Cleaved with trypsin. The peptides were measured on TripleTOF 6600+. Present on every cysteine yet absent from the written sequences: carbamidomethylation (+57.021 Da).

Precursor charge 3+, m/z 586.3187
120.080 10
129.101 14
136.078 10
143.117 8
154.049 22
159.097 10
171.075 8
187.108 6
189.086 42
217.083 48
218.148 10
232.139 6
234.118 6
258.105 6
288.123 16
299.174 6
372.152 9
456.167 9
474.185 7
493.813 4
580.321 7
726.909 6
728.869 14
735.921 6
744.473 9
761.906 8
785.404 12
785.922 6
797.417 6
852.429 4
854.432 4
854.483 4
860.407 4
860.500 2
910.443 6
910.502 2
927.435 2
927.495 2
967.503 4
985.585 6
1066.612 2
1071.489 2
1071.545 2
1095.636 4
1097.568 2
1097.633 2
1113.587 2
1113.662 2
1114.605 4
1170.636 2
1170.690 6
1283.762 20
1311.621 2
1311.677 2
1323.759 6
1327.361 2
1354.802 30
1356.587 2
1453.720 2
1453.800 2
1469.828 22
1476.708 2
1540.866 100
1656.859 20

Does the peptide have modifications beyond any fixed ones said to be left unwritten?
No, none.

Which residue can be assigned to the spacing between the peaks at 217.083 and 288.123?
Measured gap 71.040 versus residue mass 71.037: a match to alanine (A).

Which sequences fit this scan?
SEADALGQQLGDKLIAK (firm)

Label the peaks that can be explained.
m/z 218.15: y2
m/z 744.47: y7
m/z 985.59: y9
m/z 1113.66: y10
m/z 1170.69: y11
m/z 1283.76: y12
m/z 1354.80: y13
m/z 1469.83: y14
m/z 1540.87: y15
m/z 217.08: b2
m/z 288.12: b3
m/z 474.19: b5
m/z 129.10: y1-H2O
m/z 1095.64: y10-H2O
m/z 726.91: y14-NH3++
m/z 456.17: b5-H2O
m/z 761.91: b15-NH3++
m/z 797.42: b16-NH3++
m/z 189.09: a2
m/z 580.32: prec-H2O+++

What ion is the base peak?
The annotation at m/z 1540.866 is y15, which stands for the last 15 residues (ADALGQQLGDKLIAK), charge 1+.

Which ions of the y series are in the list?
y2, y7, y9, y10, y11, y12, y13, y14 and y15.

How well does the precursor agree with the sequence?
Since the calculated m/z is 586.3195, the error works out to -1.4 ppm.

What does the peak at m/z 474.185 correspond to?
The annotation at m/z 474.185 is b5, which stands for the first 5 residues (SEADA), charge 1+.